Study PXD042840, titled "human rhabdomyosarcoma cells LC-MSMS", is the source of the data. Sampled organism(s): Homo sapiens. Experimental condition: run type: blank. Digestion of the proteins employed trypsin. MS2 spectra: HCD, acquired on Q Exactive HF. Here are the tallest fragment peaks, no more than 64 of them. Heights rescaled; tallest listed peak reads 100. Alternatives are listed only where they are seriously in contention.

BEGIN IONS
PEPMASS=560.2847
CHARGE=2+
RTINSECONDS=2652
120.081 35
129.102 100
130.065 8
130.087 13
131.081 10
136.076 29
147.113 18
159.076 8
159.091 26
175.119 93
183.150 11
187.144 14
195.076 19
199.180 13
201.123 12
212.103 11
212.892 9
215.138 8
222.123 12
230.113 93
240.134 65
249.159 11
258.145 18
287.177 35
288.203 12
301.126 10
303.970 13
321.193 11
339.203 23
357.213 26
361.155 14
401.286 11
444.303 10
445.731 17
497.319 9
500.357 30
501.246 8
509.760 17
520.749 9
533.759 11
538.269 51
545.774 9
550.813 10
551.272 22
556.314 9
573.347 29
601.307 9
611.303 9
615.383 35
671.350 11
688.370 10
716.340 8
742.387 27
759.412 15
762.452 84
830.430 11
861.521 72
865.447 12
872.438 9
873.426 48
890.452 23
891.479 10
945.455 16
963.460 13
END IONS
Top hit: TQMADELRR
Posterior probability: 99%
Competing matches: none found
Modified residues: none
Calculated mass: 1118.5502 Da
Precursor mass error: +4.1 ppm
Share of listed intensity explained: 35%
Bond coverage: 7 of 8
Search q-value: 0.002
Species: Homo sapiens
Precursor neutral mass: 1118.555 Da
Cleavage: one end was not made by the enzyme
Ion assignments:
175.119,y1
212.103,b2-H2O
230.113,b2
287.177,y4^2+
361.155,b3
444.303,y3
445.731,y7^2+
501.246,y8-NH3^2+
509.760,y8^2+
551.272,precursor-H2O^2+
573.347,y4
671.350,y5-NH3
688.370,y5
742.387,y6-NH3
759.412,y6
872.438,y7-H2O
873.426,y7-NH3
890.452,y7
945.455,b8